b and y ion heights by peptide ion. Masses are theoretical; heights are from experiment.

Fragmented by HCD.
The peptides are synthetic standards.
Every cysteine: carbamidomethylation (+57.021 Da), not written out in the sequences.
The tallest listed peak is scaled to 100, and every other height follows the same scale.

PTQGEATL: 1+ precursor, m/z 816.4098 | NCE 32
199.108(30) b2
233.150(19) y2
327.166(77) b3
384.188(43) b4
513.230(100) b5
584.267(74) b6
618.309(13) y6
685.315(25) b7
719.357(8) y7

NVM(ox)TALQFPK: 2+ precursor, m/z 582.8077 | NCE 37
147.113(19) y1
214.119(32) b2
244.166(100) y2
316.692(1) y5 2+
361.154(11) b3
391.234(54) y3
462.202(3) b4
476.252(1) y8 2+
519.293(19) y4
632.377(27) y5
703.414(31) y6
804.461(35) y7
951.497(13) y8

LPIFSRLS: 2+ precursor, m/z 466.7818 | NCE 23
211.144(17) b2
324.228(4) b3
357.719(3) b6 2+
361.713(4) y6 2+
410.240(100) y7 2+
414.261(3) b7 2+
462.267(8) y4
471.297(2) b4
609.336(30) y5
722.420(31) y6
819.472(14) y7

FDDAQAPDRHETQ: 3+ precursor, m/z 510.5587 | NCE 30
147.076(45) y1
248.124(21) y2
263.103(31) b2
377.167(4) y3
378.130(17) b3
441.707(18) y7 2+
449.167(5) b4
477.225(23) y8 2+
541.255(13) y9 2+
576.773(28) y10 2+
634.287(64) y11 2+
670.327(12) y5
691.800(100) y12 2+
692.300(72) b12 2+
785.354(3) y6
882.406(74) y7
953.444(27) y8
1081.502(4) y9

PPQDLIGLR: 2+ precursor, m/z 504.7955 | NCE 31
175.119(9) y1
195.113(4) b2
323.171(2) b3
345.224(11) y3
407.743(3) y7 2+
438.198(8) b4
456.269(100) y8 2+
458.309(10) y4
551.282(2) b5
571.393(16) y5
664.366(2) b6
686.420(30) y6
721.388(2) b7
814.478(30) y7
834.472(1) b8
911.531(53) y8

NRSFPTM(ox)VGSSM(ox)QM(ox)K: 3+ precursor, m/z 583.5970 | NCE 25
147.113(4) y1
352.180(10) b6 2+
372.157(4) y6 2+
422.207(2) y3
425.697(35) b7 2+
450.202(13) y8 2+
475.232(17) b8 2+
503.742(17) b9 2+
505.252(40) b4
523.719(13) y9 2+
569.242(12) y4
622.770(12) y11 2+
656.274(10) y5
703.352(31) b6
743.306(31) y6
800.328(100) y7
801.839(4) b14 2+
850.388(58) b7
899.396(42) y8
949.456(10) b8
1046.432(4) y9

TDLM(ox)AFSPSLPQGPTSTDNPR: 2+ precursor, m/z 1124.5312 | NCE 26
272.172(6) y2
330.166(2) b3
386.215(8) y3
477.201(10) b4
548.238(10) b5
602.289(4) y5
689.321(4) y6
695.307(13) b6
733.865(3) y14 2+
777.381(2) y15 2+
782.339(16) b7
887.422(8) y8
944.443(12) y9
966.424(2) b9
1072.502(2) y10
1079.508(13) b10
1169.555(100) y11
1282.639(7) y12
1369.671(5) y13
1466.723(61) y14
1553.755(34) y15
1700.824(10) y16
1771.861(5) y17

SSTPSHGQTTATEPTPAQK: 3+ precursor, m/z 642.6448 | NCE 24
147.113(3) y1
175.071(4) b2
275.171(1) y2
276.119(1) b3
321.184(23) y6 2+
385.706(1) y7 2+
436.230(3) y8 2+
443.261(14) y4
471.748(1) y9 2+
492.723(4) b10 2+
528.241(6) b11 2+
544.309(2) y5
578.765(7) b12 2+
641.362(100) y6
643.286(8) b13 2+
770.404(12) y7
782.343(3) b8
825.908(14) y16 2+
871.452(20) y8
876.432(7) y17 2+
883.390(4) b9
942.489(8) y9
984.438(4) b10
1043.537(2) y10
1055.475(8) b11
1156.523(2) b12
1285.566(5) b13

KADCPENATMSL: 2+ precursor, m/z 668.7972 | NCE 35
132.102(35) y1
200.139(3) b2
219.134(100) y2
315.166(7) b3
350.174(7) y3
351.150(3) b6 2+
408.171(10) b7 2+
443.690(16) b8 2+
475.197(25) b4
494.214(7) b9 2+
701.292(19) b6
815.335(20) b7
886.372(30) b8
987.420(33) b9
1118.460(12) b10
1205.493(2) b11

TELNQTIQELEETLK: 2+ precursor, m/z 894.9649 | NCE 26
147.113(12) y1
231.098(89) b2
260.197(9) y2
344.182(31) b3
361.245(19) y3
431.232(3) y7 2+
458.225(26) b4
490.287(25) y4
586.283(26) b5
619.330(28) y5
666.356(4) y11 2+
687.331(16) b6
723.378(10) y12 2+
732.414(26) y6
779.920(14) y13 2+
800.415(7) b7
861.456(33) y7
989.515(100) y8
1057.516(8) b9
1102.599(62) y9
1203.647(96) y10
1331.705(34) y11
1428.685(9) b12
1445.748(36) y12
1558.832(10) y13

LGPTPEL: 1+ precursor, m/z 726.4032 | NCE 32
171.113(8) b2
261.145(5) y2
268.166(4) b3
358.197(100) y3
369.213(8) b4
459.245(4) y4
556.298(11) y5
595.309(7) b6
613.319(5) y6

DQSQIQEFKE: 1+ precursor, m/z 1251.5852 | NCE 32
244.093(100) b2
331.125(23) b3
423.224(20) y3
459.183(56) b4
552.266(11) y4
572.267(41) b5
680.325(19) y5
700.326(6) b6
793.409(13) y6
829.369(11) b7
921.468(2) y7
976.437(2) b8
1008.500(7) y8
1136.558(2) y9

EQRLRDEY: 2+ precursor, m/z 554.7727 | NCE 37
182.081(30) y1
258.108(4) b2
342.201(17) b5 2+
399.714(100) b6 2+
414.210(11) b3
426.222(5) y6 2+
464.236(61) b7 2+
490.251(71) y7 2+
527.294(4) b4
582.252(16) y4
683.395(1) b5
695.336(25) y5

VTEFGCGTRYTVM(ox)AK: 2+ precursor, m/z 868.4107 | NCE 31
147.113(60) y1
201.123(60) b2
218.150(80) y2
330.166(40) b3
365.185(100) y3
464.254(20) y4
630.297(20) y11 2+
636.788(20) b11 2+
703.831(100) y12 2+
768.353(80) y13 2+
818.877(80) y14 2+
1042.535(40) y9
1202.566(20) y10
1259.587(60) y11
1272.568(40) b11
1371.636(60) b12
1406.656(20) y12
1518.672(40) b13
1535.698(20) y13
1589.709(20) b14